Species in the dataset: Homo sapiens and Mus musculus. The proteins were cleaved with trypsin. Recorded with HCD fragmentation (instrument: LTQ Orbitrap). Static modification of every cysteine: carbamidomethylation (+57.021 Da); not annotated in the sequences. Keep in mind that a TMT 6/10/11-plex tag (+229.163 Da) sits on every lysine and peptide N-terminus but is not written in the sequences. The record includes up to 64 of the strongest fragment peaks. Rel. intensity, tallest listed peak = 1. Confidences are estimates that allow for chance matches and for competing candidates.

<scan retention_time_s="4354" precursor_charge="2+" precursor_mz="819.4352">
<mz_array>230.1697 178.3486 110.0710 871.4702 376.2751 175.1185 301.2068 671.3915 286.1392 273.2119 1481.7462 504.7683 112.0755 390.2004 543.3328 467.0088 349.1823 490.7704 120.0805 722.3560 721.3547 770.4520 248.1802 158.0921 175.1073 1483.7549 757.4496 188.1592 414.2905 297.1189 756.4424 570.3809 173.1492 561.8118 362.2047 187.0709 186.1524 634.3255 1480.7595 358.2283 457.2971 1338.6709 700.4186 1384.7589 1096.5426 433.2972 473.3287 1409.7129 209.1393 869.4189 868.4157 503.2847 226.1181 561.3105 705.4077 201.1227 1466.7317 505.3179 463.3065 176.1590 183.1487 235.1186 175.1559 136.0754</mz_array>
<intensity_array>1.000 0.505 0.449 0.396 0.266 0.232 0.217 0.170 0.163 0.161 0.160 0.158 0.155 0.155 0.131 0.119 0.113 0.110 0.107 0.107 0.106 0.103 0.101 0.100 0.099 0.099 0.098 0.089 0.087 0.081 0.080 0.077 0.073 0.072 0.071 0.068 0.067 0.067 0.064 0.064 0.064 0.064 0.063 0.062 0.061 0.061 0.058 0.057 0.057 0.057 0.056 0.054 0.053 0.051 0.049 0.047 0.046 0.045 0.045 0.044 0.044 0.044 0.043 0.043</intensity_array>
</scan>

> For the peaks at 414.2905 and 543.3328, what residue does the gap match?
They sit 129.0423 apart, and that matches glutamate (E) (residue mass 129.0426).

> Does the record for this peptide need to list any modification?
No modifications to list.

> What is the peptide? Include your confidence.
{"ALEQVFGSVESSR": 0.99}

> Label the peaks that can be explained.
| m/z | ion |
|---|---|
| 120.0805 | F immonium |
| 158.0921 | y1-NH3 |
| 175.1185 | y1 |
| 230.1697 | tag ion |
| 273.2119 | a1 |
| 301.2068 | b1 |
| 349.1823 | y3 |
| 414.2905 | b2 |
| 543.3328 | b3 |
| 671.3915 | b4 |
| 770.4520 | b5 |
| 868.4157 | y8 |
| 869.4189 | y8+i |

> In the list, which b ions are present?
b1, b2, b3, b4 and b5.

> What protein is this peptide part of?
Paraneoplastic antigen Ma1 (PNMA1, Q8ND90, Homo sapiens), residues 232 to 244; the same sequence is also encoded elsewhere (other genes: 1).

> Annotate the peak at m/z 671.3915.
It is b4 at m/z 671.3915: the first 4 residues (ALEQ), charge 1+.

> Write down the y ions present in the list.
y1, y3 and y8.